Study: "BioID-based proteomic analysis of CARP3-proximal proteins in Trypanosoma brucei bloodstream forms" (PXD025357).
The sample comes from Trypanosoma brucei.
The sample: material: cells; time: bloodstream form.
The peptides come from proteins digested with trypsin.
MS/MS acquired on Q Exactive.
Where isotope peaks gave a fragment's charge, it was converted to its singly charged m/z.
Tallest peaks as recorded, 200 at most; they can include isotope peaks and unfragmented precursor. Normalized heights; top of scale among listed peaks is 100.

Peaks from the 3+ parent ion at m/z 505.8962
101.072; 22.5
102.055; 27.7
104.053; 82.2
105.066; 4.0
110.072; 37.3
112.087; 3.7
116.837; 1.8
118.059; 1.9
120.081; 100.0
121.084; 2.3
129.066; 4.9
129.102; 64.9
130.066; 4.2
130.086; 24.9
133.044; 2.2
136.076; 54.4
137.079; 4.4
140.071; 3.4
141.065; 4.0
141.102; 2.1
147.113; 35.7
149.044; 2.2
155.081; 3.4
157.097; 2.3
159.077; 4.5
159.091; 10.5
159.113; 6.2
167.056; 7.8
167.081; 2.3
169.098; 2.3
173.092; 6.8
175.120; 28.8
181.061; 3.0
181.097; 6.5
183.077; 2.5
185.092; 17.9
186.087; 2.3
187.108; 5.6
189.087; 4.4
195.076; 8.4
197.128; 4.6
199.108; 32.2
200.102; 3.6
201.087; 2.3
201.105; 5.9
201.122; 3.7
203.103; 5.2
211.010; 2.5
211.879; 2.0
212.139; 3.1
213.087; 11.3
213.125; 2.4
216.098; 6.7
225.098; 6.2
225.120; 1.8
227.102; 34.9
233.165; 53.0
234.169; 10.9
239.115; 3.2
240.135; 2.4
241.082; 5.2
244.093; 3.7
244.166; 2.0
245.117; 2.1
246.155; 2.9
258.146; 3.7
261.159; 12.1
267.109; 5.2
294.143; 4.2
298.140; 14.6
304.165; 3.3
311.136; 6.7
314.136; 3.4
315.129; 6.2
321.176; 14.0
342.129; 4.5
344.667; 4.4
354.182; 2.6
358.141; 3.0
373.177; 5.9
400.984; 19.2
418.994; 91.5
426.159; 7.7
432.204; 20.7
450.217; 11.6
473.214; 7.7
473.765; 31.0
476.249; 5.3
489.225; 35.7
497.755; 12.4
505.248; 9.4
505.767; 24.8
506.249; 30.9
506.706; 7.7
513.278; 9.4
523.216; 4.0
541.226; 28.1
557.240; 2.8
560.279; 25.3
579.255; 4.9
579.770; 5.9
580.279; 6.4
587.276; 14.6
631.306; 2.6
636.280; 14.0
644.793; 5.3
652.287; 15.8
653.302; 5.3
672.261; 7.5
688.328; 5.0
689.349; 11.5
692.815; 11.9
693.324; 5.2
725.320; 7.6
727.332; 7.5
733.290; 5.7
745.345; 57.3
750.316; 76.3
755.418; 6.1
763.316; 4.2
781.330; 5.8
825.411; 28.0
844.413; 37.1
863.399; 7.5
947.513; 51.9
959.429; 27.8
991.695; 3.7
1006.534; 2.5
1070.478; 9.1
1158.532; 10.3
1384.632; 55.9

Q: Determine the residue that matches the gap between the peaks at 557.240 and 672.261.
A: Difference 115.021, in line with aspartate (D) (residue mass 115.027).

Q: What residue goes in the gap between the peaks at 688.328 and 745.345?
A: The spacing comes out at 57.017. That corresponds to glycine (G), residue mass 57.021.

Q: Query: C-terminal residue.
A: Lysine, symbol K.

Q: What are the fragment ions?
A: 104.053: M immonium, 129.102: y1-H2O+, 745.345: y7+, 1384.632: y13+, 110.072: H immonium, 844.413: y8+, 147.113: y1+, 541.226: internal PEAQD, 959.429: y9+, 102.055: E immonium, 130.086: y1-NH3+, 101.072: Q immonium, 432.204: y4-H2O+, 298.140: internal PEA, 587.276: y5+, 321.176: y3+, 692.815: y13++, 450.217: y4+, 1158.532: y11+, 1070.478: y10-NH3+, 727.332: y7-H2O+, 672.261: b6+, 315.129: internal AQD, 579.770: y11++, 373.177: y7++, 201.105: a2+, 688.328: y6+, 344.667: y6++, 294.143: y5++, 258.146: internal VGT, 358.141: b3+, 557.240: b5+, 240.135: internal VGT-H2O

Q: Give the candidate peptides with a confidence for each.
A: MPEAQDVGTHESSK
Reliability: 0.99

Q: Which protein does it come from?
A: Autophagy-related protein 27 (Tb06.4F7.440, Q585Z2), residues 210 to 223.